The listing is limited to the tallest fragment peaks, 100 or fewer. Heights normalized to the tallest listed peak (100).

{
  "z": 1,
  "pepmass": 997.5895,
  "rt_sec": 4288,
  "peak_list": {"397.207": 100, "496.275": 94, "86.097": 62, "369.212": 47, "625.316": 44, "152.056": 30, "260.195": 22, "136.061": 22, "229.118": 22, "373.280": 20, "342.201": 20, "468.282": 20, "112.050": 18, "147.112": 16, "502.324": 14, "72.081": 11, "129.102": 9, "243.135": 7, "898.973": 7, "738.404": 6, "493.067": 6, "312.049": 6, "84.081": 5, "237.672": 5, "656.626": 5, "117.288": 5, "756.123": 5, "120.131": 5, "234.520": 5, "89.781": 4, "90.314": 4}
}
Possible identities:
1. [Gln->pyro-Glu]-QTALVELLK (more likely than not, 80%)
2. ALVPDELLK (less likely, 15%)
Precursor neutral mass: 996.582 Da
Fragment annotation for the first candidate:
72.081 immonium V
84.081 immonium K-NH3
86.097 immonium L/I
129.102 y1-H2O+
147.112 y1+
229.118 internal VE
243.135 internal EL
260.195 y2+
342.201 internal LVE
369.212 a4+
373.280 y3+
397.207 b4+
468.282 a5+
496.275 b5+
502.324 y4+
625.316 b6+
738.404 b7+

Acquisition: The sample originates from Homo sapiens. Sample details: material: kidney tumour tissue; clinical group: renal cell carcinoma; extract: HLA class I immunopeptides (W6/32 immunoprecipitation); fraction: 6. Which protease was used? None; the peptides were measured undigested. The mass spectrometer used for acquisition was Q Exactive HF.